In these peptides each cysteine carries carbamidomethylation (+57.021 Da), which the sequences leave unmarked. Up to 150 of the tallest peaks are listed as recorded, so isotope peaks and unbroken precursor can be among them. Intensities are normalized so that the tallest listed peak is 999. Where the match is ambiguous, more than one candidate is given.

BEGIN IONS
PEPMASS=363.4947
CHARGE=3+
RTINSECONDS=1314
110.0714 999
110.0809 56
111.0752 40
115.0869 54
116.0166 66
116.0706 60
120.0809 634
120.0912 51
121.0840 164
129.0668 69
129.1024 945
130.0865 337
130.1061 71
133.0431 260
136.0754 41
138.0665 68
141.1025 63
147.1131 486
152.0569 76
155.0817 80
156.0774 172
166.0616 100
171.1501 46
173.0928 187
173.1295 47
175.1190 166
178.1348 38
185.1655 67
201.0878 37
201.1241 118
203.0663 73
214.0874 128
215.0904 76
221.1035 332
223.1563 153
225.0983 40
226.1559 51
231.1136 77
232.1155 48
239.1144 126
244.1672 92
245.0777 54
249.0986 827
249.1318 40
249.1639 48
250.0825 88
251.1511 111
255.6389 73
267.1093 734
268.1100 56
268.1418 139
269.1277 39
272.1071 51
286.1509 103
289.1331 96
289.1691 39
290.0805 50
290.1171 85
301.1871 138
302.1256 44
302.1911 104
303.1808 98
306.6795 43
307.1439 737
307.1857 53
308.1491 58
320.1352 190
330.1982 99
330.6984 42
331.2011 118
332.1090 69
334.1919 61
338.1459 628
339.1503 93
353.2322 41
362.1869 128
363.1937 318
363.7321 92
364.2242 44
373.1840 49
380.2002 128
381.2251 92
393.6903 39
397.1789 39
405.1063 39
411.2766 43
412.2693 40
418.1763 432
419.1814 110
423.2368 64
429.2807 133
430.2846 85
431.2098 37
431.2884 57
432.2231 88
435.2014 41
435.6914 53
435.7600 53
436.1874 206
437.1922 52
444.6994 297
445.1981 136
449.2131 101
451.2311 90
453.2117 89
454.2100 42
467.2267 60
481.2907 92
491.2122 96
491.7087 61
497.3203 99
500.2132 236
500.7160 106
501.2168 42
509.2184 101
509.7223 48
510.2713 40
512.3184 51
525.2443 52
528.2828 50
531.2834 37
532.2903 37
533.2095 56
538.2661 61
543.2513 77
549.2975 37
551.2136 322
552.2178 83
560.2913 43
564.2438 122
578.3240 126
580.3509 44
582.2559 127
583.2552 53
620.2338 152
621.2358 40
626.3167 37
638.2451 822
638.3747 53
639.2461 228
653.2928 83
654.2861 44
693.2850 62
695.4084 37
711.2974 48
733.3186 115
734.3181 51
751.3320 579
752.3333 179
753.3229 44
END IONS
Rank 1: AEHISDECK
P(correct): 0.99
Other possibilities: none
PTMs: only the fixed ones | Theoretical neutral mass: 1087.4604 Da | Mass error: +1.7 ppm | Matched intensity: 58% | Cleavages seen: 8 of 8 | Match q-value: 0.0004 | Source protein: Large ribosomal subunit protein uL3 (rpl3, Q6Q418) | Neutral mass: 1087.462 Da | Cleavage: one end was not made by the enzyme | Residues whose order the peaks leave open: none
Matched peaks: 147.1131 (y1); 307.1439 (y2); 436.1874 (y3); 551.2136 (y4); 638.2451 (y5); 751.3320 (y6); 444.6994 (y7 2+); 509.2184 (y8 2+); 201.0878 (b2); 338.1459 (b3); 451.2311 (b4); 538.2661 (b5); 653.2928 (b6); 129.1024 (y1-H2O); 130.0865 (y1-NH3); 289.1331 (y2-H2O); 290.1171 (y2-NH3); 418.1763 (y3-H2O); 533.2095 (y4-H2O); 267.1093 (y4-H2O 2+); 620.2338 (y5-H2O); 733.3186 (y6-H2O); 435.6914 (y7-H2O 2+); 500.2132 (y8-H2O 2+); 320.1352 (b3-H2O); 173.0928 (a2); 423.2368 (a4); 510.2713 (a5); 173.1295 (internal-IS-CO); 201.1241 (internal-IS); 203.0663 (internal-SD); 223.1563 (internal-HI-CO); 245.0777 (internal-DE); 251.1511 (internal-HI); 290.0805 (internal-EC); 332.1090 (internal-SDE); 405.1063 (internal-DEC); 453.2117 (internal-HISD); 467.2267 (internal-EHIS); 110.0714 (immonium H); 133.0431 (immonium C(cam)); 111.0752 (immonium H M+1); 130.1061 (y1-H2O M+1); 308.1491 (y2 M+1); 339.1503 (b3 M+1); 419.1814 (y3-H2O M+1); 437.1922 (y3 M+1); 445.1981 (y7 2+ M+1); 500.7160 (y8-H2O 2+ M+1); 501.2168 (y8-H2O 2+ M+2); 509.7223 (y8 2+ M+1); 552.2178 (y4 M+1); 621.2358 (y5-H2O M+1); 639.2461 (y5 M+1); 734.3181 (y6-H2O M+1); 752.3333 (y6 M+1)

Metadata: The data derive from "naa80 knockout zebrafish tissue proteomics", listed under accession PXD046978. The specimen is from Danio rerio. Sample conditions: material: gut; genotype: wild type. Proteolysis was carried out with trypsin. Instrument: Orbitrap Exploris 480; fragmentation: HCD.